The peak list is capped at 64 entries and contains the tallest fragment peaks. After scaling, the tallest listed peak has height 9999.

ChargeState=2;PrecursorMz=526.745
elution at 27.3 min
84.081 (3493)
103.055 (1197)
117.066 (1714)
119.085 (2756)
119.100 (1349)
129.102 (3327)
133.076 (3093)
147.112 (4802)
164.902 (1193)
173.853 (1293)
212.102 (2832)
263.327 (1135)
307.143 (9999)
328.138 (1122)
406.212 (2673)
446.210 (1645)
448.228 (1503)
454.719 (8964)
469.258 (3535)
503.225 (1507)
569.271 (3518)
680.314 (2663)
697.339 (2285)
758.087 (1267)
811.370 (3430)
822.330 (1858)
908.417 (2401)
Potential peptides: {"SGPNQYVC(cam)K": "very strong"}
PTMs: carbamidomethylation on C8; Calculated mass: 1051.4757 Da; Intensity explained: 72%; From protein: Alcohol dehydrogenase iron-type/glycerol dehydrogenase GldA domain-containing protein (BATR1942_19750, A0ABM5M439)
Fragment ions: 147.112: y1; 307.143: y2; 406.212: y3; 569.271: y4; 697.339: y5; 811.370: y6; 908.417: y7; 454.719: y7 2+; 129.102: y1-H2O; 680.314: y5-NH3; 446.210: y7-NH3 2+; 117.066: a2; 212.102: int PN; 503.225: int PNQY; 84.081: imm. K-NH3

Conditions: The specimen is from Bacillus atrophaeus ATCC 9372. Sample details: strain: ATCC 9372; material: spores; extract: SDS-PAGE single band, trypsin digest. Protein cleavage by trypsin. The experiment used Q Exactive HF as its mass spectrometer.